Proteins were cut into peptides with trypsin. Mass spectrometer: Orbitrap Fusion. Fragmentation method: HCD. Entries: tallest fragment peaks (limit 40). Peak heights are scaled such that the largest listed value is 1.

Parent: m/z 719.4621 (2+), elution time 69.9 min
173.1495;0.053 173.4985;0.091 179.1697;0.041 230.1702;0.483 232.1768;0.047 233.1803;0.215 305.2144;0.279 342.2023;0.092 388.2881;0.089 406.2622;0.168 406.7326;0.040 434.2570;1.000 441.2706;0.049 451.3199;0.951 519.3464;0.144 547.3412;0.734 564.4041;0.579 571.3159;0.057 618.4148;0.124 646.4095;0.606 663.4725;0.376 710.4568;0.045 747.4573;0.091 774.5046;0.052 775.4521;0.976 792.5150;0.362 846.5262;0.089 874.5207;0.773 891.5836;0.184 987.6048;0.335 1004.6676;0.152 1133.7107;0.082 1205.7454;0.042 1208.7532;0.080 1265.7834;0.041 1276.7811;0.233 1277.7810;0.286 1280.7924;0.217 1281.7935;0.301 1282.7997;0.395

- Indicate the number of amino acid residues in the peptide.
  A total of 7 residues.

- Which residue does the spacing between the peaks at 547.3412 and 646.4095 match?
  Gap 99.0683: valine (V), residue mass 99.0684.

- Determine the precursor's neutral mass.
  1436.910 Da, calculated as (m/z − 1.00728) × 2.

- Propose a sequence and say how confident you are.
  (+304.21)-ELVEVIK(+304.21)
Posterior probability: 99%
Other candidates: none

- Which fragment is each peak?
  434.26 -> b1, 775.45 -> b4, 451.32 -> y1, 874.52 -> b5, 547.34 -> b2, 646.41 -> b3, 564.40 -> y2, 663.47 -> y3, 792.52 -> y4, 987.60 -> b6, 305.21 -> intact tag, 891.58 -> y5, 406.26 -> a1, 1004.67 -> y6, 519.35 -> a2, 618.41 -> a3, 342.20 -> internal LVE, 747.46 -> a4, 846.53 -> a5, 774.50 -> y4-H2O, 441.27 -> internal LVEV, 710.46 -> prec-H2O²⁺

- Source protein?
  Inositol 1,4,5-trisphosphate-gated calcium channel ITPR1 (Itpr1, P29994), residues 2120 to 2126.

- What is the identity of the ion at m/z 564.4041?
  m/z 564.4041 is y2: the last 2 residues (IK), charge 1+.

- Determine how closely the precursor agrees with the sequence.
  With a calculated m/z of 719.4623, the error comes to -0.2 ppm.

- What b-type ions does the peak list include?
  b1, b2, b3, b4, b5 and b6.